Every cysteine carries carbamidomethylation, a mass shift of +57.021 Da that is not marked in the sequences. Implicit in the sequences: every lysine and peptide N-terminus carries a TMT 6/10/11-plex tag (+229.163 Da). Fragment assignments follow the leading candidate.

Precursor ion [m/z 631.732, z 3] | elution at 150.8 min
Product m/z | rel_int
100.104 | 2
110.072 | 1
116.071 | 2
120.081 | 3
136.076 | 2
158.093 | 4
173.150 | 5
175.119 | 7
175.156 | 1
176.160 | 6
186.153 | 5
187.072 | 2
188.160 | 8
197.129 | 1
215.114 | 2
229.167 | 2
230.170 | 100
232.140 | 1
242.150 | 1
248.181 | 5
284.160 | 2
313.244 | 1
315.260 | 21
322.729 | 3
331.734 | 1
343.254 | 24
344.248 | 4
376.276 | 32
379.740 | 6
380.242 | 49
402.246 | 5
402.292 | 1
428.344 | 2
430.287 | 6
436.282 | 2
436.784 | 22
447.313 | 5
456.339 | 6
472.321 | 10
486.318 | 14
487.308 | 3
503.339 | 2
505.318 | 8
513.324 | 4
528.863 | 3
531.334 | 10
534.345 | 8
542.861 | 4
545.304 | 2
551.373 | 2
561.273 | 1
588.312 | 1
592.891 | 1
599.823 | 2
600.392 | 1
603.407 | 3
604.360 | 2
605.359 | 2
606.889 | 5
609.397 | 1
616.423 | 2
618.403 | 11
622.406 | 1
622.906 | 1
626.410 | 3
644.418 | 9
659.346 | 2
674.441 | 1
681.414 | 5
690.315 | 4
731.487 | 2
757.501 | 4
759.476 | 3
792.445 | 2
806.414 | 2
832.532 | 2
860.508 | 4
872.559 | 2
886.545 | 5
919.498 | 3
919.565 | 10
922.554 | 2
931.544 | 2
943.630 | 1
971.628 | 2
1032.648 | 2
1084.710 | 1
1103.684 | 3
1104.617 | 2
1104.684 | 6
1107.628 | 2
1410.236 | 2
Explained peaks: 376.276 [y1], 447.313 [y2], 534.345 [y3], 681.414 [y4], 922.554 [y6], 322.729 [b2(2+)], 759.476 [b3], 380.242 [b3(2+)], 872.559 [b4], 436.784 [b4(2+)], 971.628 [b5], 486.318 [b5(2+)], 1084.710 [b6], 542.861 [b6(2+)], 606.889 [b7(2+)], 430.287 [y2-NH3], 792.445 [y5-NH3], 731.487 [a3], 943.630 [a5], 120.081 [immonium F], 230.170 [whole tag]
Rank 1: GKDLVIQFSAK (confident, 99%)
Mods: only the fixed ones | Intensity explained: 50% | Precursor neutral mass: 1892.174 Da | Residues the ladder does not order: G1-K2

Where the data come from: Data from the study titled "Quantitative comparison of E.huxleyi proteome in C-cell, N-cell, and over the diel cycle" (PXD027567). Sampled organism(s): Emiliania huxleyi. Digestion was done with trypsin. The peptide ions were fragmented by HCD; the mass spectrometer was Q Exactive HF.